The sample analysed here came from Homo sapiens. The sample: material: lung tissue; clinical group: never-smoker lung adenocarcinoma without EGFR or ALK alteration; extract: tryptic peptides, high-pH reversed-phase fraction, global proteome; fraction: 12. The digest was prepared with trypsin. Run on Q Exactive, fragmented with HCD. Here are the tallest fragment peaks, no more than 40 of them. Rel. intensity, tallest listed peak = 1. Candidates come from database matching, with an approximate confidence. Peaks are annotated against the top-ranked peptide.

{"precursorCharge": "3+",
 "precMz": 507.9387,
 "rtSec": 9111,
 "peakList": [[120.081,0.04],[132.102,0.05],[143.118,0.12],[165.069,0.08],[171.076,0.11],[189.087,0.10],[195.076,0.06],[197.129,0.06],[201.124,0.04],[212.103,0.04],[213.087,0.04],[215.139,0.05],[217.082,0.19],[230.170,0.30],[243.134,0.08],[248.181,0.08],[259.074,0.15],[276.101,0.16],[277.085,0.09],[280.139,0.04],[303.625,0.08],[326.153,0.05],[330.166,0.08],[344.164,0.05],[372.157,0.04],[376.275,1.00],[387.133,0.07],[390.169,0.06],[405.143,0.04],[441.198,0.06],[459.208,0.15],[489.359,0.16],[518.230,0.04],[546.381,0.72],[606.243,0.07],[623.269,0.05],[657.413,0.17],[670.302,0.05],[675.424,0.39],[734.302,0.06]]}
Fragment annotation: 376.275 y1+ +K[TMT6plex], 489.359 y2+ +L, 546.381 y3+ +G, 675.424 y4+ +E, 217.082 b2+ +TD, 330.166 b3+ +L, 459.208 b4+ +E, 606.243 b5+ +M[Oxidation], 734.302 b6+ +Q, 657.413 y4-H2O+, 441.198 b4-H2O+, 670.302 b6-CH4SO+, 189.087 a2+, 215.139 int(LE-CO), 243.134 int(LE), 259.074 int(EM[Oxidation]-H2O), 276.101 int(M[Oxidation]Q), 277.085 int(EM[Oxidation]), 372.157 int(LEM[Oxidation]-H2O), 387.133 int(EM[Oxidation]Q-H2O), 390.169 int(LEM[Oxidation]), 405.143 int(EM[Oxidation]Q), 518.230 int(LEM[Oxidation]Q), 230.170 whole tag
Interpretation: TDLEM[Oxidation]QIEGLK[TMT6plex]
How sure: very high, 99%
PTMs: oxidation on M5 and a TMT 6/10/11-plex tag on K11; Molecular formula: C62[13C]4H113N14[15N]O23S; Theoretical neutral mass: 1520.7959 Da; Precursor error: -1.1 ppm; Backbone bonds with an ion: 9 of 10; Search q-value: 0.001; Measured neutral mass: 1520.794 Da